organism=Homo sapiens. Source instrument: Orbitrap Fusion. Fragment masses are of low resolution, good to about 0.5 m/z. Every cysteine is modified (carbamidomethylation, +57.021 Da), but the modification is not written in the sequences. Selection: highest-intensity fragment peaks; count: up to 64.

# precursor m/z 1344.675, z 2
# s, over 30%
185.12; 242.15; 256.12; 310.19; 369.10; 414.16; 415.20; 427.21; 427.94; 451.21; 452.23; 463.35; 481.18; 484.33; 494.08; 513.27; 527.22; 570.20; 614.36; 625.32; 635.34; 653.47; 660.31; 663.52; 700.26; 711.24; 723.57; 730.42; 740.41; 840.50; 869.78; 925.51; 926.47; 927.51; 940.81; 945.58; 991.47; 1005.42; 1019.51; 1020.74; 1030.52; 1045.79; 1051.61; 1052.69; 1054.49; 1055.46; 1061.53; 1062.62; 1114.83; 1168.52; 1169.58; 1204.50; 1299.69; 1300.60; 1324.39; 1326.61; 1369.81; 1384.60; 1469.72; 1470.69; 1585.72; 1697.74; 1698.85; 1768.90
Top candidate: TFDSLIQDALDGLMLEGENIVSAAR[Label:13C(6)15N(4)]
Conf.: near certain, 99%
Molecular formula: C109[13C]6H188N26[15N]4O41S | Explained intensity: 29% | Bond coverage: 13 of 24 | Source protein: Exocyst complex component 7 (EXOC7, Q9UPT5) | Protein positions: 394-418 | Species: Homo sapiens | Precursor neutral mass: 2687.335 Da | Residues whose order the peaks leave open: T1-S4, L5-D8, L10-D11, G12-L13, G17-E18, N19-I20, S22-A23
Fragment annotation: [(185.12, "y1+"), (256.12, "y2+"), (414.16, "y4+"), (513.27, "y5+"), (740.41, "y7+"), (926.47, "y9+"), (1055.46, "y10+"), (1168.52, "y11+"), (1299.69, "y12+"), (1469.72, "y14+"), (1697.74, "y16+"), (1768.90, "y17+"), (451.21, "b4+"), (991.47, "b9+"), (1169.58, "y11+ M+1"), (1470.69, "y14+ M+1"), (1698.85, "y16+ M+1")]